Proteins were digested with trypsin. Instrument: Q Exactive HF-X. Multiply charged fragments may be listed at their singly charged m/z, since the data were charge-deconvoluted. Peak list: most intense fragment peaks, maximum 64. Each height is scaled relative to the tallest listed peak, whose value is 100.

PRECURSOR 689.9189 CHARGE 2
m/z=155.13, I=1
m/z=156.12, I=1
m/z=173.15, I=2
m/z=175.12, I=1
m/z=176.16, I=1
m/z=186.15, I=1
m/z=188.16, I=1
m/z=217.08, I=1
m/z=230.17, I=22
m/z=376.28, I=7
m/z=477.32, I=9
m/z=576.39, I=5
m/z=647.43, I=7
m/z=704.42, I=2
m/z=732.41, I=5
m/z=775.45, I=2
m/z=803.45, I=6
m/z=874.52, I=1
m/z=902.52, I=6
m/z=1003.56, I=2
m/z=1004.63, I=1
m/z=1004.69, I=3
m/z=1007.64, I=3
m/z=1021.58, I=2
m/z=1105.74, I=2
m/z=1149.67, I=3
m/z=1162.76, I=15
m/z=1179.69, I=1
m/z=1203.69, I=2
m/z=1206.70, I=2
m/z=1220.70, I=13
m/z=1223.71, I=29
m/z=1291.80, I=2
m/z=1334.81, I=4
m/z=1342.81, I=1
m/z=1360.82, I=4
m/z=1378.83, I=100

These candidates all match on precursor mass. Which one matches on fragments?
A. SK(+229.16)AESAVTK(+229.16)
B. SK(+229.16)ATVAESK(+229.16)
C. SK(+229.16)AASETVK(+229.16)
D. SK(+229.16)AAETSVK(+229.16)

SK(+229.16)AESAVTK(+229.16), candidate A.

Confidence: 99%
Peak labels: y1 (376.28) | y2 (477.32) | y3 (576.39) | y4 (647.43) | y8 (1291.80) | b5 (732.41) | b6 (803.45) | b7 (902.52) | b8 (1003.56) | a5 (704.42) | a6 (775.45) | a7 (874.52) | p (1378.83) | tag ion (230.17)